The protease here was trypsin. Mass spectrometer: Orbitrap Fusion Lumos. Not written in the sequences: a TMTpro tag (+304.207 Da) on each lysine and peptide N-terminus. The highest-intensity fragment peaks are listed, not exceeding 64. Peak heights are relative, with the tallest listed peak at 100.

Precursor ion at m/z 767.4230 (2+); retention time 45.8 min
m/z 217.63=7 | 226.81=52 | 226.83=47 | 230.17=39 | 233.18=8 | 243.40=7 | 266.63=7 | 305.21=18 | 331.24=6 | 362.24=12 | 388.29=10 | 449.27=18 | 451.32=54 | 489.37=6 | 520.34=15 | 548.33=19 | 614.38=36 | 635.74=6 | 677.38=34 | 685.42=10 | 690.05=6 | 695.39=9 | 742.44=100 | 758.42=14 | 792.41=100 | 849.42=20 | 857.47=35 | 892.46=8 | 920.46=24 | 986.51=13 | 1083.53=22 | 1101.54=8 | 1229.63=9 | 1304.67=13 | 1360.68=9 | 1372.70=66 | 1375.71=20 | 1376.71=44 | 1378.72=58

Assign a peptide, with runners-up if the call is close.
GSVEN(+0.98)GAYK (confident, 99%)

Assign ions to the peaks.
[(451.32, "y1"), (614.38, "y2"), (685.42, "y3"), (742.44, "y4"), (857.47, "y5"), (986.51, "y6"), (362.24, "b1"), (449.27, "b2"), (548.33, "b3"), (677.38, "b4"), (792.41, "b5"), (849.42, "b6"), (920.46, "b7"), (1083.53, "b8"), (520.34, "a3"), (892.46, "a7"), (758.42, "parent-H2O++"), (305.21, "intact tag")]

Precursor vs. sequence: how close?
Theoretical m/z = 767.4239, thus error = -1.1 ppm.

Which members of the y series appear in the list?
y1, y2, y3, y4, y5 and y6.

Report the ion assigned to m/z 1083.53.
m/z 1083.53 is identified as b8, representing the first 8 residues (GSVENGAY), charge 1+.

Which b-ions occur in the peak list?
b1, b2, b3, b4, b5, b6, b7 and b8.